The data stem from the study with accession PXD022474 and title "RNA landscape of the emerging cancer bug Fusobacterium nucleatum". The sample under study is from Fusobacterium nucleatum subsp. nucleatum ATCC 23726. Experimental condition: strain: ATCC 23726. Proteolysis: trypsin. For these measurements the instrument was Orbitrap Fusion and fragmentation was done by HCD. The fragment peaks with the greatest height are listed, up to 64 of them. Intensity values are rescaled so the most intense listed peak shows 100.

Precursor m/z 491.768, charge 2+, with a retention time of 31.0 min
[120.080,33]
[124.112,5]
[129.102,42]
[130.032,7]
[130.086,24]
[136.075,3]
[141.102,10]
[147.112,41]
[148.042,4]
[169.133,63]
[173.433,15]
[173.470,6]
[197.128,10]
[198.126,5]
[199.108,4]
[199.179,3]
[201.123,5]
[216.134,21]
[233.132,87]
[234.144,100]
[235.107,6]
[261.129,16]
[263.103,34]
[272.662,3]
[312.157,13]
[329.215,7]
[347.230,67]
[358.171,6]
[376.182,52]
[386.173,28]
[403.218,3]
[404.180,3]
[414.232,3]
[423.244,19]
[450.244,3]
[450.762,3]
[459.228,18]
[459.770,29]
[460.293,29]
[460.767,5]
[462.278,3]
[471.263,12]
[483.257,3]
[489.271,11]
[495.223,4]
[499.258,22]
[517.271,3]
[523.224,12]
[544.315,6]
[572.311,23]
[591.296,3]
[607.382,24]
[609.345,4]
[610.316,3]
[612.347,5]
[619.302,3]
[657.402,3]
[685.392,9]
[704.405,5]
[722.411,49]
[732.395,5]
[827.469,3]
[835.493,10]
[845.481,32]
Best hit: M(ox)LDFILSK (prob. 0.99)
Mods: oxidation on M1
Monoisotopic mass: 981.5205 Da
Bonds covered: 7 of 7
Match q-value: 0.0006
Protein: tRNA-specific 2-thiouridylase MnmA 1 (mnmA1, Q8R5X3)
Taxon: Fusobacterium nucleatum
Neutral mass: 981.521 Da
Stretches of unproven order: none
Peak annotations:
| m/z | ion |
|---|---|
| 147.112 | y1 |
| 234.144 | y2 |
| 347.230 | y3 |
| 607.382 | y5 |
| 722.411 | y6 |
| 835.493 | y7 |
| 261.129 | b2 |
| 523.224 | b4 |
| 129.102 | y1-H2O |
| 130.086 | y1-NH3 |
| 216.134 | y2-H2O |
| 329.215 | y3-H2O |
| 704.405 | y6-H2O |
| 197.128 | b2-CH4SO |
| 312.157 | b3-CH4SO |
| 459.228 | b4-CH4SO |
| 572.311 | b5-CH4SO |
| 685.392 | b6-CH4SO |
| 233.132 | a2 |
| 459.770 | parent-CH4SO²⁺ |
| 483.257 | parent-NH3²⁺ |
| 201.123 | int. LS |
| 235.107 | int. DF-CO |
| 263.103 | int. DF |
| 489.271 | int. LDFI |
| 120.080 | imm F |